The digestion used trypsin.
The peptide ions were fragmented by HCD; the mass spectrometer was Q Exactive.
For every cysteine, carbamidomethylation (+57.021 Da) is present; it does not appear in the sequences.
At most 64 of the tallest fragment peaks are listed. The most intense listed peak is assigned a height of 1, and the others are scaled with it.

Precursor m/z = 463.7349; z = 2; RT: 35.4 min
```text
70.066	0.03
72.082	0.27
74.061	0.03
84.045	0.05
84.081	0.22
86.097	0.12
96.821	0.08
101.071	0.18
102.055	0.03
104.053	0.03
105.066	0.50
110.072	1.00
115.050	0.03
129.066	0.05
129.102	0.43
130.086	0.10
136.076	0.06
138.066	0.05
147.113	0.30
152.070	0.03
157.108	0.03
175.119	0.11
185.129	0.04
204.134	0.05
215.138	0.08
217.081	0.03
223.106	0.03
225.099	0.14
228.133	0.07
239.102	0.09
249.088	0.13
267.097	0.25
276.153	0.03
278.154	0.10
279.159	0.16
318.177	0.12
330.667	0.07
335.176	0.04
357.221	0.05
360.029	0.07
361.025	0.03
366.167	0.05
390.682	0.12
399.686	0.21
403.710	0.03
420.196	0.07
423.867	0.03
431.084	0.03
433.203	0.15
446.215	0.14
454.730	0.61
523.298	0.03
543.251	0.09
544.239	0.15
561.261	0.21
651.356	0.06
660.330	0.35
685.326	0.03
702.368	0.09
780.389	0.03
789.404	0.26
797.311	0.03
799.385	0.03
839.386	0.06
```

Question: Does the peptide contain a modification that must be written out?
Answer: No modification to report.

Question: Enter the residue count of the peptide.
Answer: 9 residues long.

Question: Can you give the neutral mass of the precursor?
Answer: 925.455 Da, from (m/z − 1.00728) × 2.

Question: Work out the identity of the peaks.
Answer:
y1 +K: 147.113
y2 +M: 278.154
y3 +G: 335.176
y7: 702.368
y8 +S: 789.404
b2 +HS: 225.099
b8++: 390.682
y1-H2O: 129.102
y1-NH3: 130.086
precursor-H2O++: 454.730
imm P: 70.066
imm K-NH3: 84.081
imm M: 104.053
imm H: 110.072

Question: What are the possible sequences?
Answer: {"HSGRPGGMK": 0.99}

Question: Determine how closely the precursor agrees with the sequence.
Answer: The theoretical m/z is 463.7349, which gives an error of 0.0 ppm.

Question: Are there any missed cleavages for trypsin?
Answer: None were missed.

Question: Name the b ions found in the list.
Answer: b2 and b8.

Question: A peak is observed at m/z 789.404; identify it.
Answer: m/z 789.404 is identified as y8, representing the last 8 residues (SGRPGGMK), charge 1+.